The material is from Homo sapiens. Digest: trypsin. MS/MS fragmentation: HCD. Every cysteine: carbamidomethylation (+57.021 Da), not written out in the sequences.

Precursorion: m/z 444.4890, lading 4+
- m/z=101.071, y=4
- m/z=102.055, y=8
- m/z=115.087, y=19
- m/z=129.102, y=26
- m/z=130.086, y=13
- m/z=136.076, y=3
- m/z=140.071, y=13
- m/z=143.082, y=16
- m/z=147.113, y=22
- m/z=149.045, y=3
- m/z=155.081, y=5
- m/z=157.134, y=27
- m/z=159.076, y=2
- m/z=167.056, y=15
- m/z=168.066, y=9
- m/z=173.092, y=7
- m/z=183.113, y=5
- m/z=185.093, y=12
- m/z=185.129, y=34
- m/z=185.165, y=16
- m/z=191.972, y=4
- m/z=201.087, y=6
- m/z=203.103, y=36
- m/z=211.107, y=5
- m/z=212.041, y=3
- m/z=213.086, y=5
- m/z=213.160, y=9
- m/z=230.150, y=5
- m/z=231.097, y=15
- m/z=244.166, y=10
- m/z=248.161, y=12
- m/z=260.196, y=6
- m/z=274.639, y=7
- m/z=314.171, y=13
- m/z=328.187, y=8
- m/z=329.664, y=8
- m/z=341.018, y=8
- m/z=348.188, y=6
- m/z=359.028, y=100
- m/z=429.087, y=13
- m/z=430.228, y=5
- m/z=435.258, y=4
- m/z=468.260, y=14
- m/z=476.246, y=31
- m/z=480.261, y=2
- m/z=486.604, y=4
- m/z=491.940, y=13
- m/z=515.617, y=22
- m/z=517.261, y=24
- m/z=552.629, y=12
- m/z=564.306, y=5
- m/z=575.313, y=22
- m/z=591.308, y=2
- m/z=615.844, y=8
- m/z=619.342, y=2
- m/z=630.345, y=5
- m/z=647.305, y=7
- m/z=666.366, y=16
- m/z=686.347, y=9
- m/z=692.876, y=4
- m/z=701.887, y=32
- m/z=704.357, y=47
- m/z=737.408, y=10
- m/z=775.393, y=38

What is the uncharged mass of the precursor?
1773.927 Da, from (m/z − 1.00728) × 4.

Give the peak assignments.
y_1+ 147.113
y_2+ 248.161
y_6+ 619.342
y_11++ 615.844
y_12++ 666.366
y_13++ 701.887
y_13+++ 468.260
y_14++ 737.408
y_14+++ 491.940
y_15+++ 515.617
b_2+ 231.097
y_1-H2O+ 129.102
y_1-NH3+ 130.086
y_2-H2O+ 230.150
y_13-H2O++ 692.876
b_2-H2O+ 213.086
a_2+ 203.103
Imm-E 102.055

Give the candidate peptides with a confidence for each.
#1 TEAAATTRKPESNAVTK, 99%